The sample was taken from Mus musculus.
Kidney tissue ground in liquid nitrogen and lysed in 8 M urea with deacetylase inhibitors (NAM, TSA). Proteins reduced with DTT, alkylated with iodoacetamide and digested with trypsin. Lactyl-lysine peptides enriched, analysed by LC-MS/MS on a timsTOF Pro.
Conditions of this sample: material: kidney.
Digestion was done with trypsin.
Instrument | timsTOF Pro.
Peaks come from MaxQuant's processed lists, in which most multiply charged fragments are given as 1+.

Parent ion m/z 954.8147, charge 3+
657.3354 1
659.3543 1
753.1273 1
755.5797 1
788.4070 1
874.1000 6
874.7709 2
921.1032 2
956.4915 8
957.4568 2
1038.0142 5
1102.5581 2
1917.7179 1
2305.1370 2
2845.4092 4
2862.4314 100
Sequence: LETK(+86.04)TEPVEAEVESTPHPQPLSTEK
How sure: outside chance, 35%
Precursor neutral mass: 2861.422 Da
Fragment ions:
prec 2862.4314
y19++ 1038.0142
y20++ 1102.5581
y21 2305.1370
b11++ 657.3354
b6 788.4070
b5 659.3543